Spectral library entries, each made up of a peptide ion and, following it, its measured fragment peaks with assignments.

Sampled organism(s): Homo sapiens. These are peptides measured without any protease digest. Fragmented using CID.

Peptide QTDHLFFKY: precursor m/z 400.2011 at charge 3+
120.080;2 immonium F,
276.170;1 int FK,
289.139;2 b5-18^2,
298.147;1 b5^2,
302.659;1 y4^2,
321.914;7,
349.169;8,
359.202;3 y5^2,
363.166;3 b6-17^2,
385.265;1,
388.194;6,
388.526;11,
394.163;2,
394.198;100 parent-18^3,
457.245;12 y3,
464.188;2 b4-18,
465.174;2 b4-17,
485.245;3 y7^2,
500.756;1 b8-17^2,
509.763;1,
535.771;1 y8^2,
578.258;7 b5-17,
582.280;2,
591.285;23,
604.316;4 y4
Match confidence: 99%

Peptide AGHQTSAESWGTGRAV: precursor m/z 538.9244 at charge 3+
173.122;8,
173.138;4,
201.119;4,
271.654;9 y6-18^2,
274.117;6 int SW,
356.181;8,
364.695;26 y7-18^2,
365.191;8 y7-17^2,
373.702;19 y7^2,
382.667;4 b8-18^2,
391.676;13 b8^2,
402.245;26 y4,
408.211;31 y8-18^2,
409.713;7,
416.214;4,
417.220;10 y8^2,
426.184;20 b9-18^2,
429.217;4,
435.191;27 b9^2,
438.228;31,
460.761;6,
472.733;5 y9-18^2,
476.216;9,
481.251;12,
485.761;5,
490.233;9,
493.894;5,
499.902;12,
500.227;5,
503.295;25 y5,
505.228;17,
505.723;4,
510.221;15,
510.715;10,
514.233;45,
519.226;72 b10-18^2,
520.910;7,
521.253;7,
526.919;99,
528.230;89 b10^2,
529.273;22,
532.921;14 parent-18^3,
542.305;43 y6-18,
547.733;10 b11-18^2,
555.305;5,
556.743;21 b11^2,
560.315;100 y6,
598.261;15 b12-18^2,
607.264;26 b12^2,
653.292;6 b7,
713.825;22 b14^2,
728.383;18 y7-18,
740.326;4,
746.398;11 y7,
749.344;28 b15^2,
782.344;23 b8,
815.413;7 y8-18,
818.423;6,
819.414;6,
833.422;5 y8,
842.419;4,
851.361;4 b9-18,
869.374;26 b9,
875.447;39
Match confidence: 99%

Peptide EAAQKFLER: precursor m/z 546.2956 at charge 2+
182.076;3,
200.099;2,
239.103;7,
240.135;1,
271.140;2 int AAQ,
296.124;3,
304.162;3 y2,
331.177;2,
335.136;2,
348.204;1,
353.145;2,
377.751;1,
382.173;2 b4-18,
400.182;1 b4,
401.732;2 y6-18^2,
402.226;4 y6-17^2,
410.168;3,
410.220;2,
410.736;1 y6^2,
413.207;2,
417.246;8 y3,
418.198;5,
424.214;3,
427.201;3,
441.714;9,
446.256;13 y7^2,
446.707;20,
455.712;15,
462.247;2,
463.715;4,
467.189;6,
473.749;1,
481.775;12 y8^2,
493.242;1,
506.042;2,
506.293;5,
506.543;4,
523.247;7,
528.227;4,
528.303;1,
528.791;5,
529.277;4,
537.296;100 parent-18^2,
564.314;21 y4,
625.309;9,
657.337;3 b6-18,
674.385;2,
674.720;3,
675.056;2,
675.375;1,
682.332;7,
692.409;15 y5,
710.363;2,
739.353;8,
744.295;2,
747.354;2,
754.491;2,
796.375;8,
820.468;4 y6,
847.422;1,
853.395;10,
891.506;2 y7,
910.417;12,
917.464;2
Match confidence: 99%

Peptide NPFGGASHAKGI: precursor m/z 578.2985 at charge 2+
168.551;9,
197.116;7,
203.988;7,
221.912;10,
224.477;8,
317.219;20 y3,
341.159;17 b3-18,
342.146;17 b3-17,
347.886;8,
359.171;27 b3,
367.307;9,
390.923;9,
407.203;9,
425.877;9,
427.220;21,
457.220;9,
463.652;9,
466.932;10,
467.220;14,
467.717;15,
472.752;90 y10^2,
475.232;23 b10-18^2,
475.728;20 b10-17^2,
480.215;18,
484.242;72 b10^2,
493.084;9,
512.749;33 b11^2,
518.487;9,
521.276;78 y11^2,
547.277;13,
560.300;19,
560.772;16,
568.214;11,
569.295;90 parent-18^2,
569.787;100 parent-17^2,
609.306;34,
612.343;19 y6,
675.147;9,
697.514;14,
740.401;29 y8,
741.424;11,
768.348;11 b8,
779.412;11 y9-18,
797.428;92 y9,
839.377;26 b9,
950.426;11,
1031.573;9,
1150.779;11,
1162.499;10
Match confidence: 99%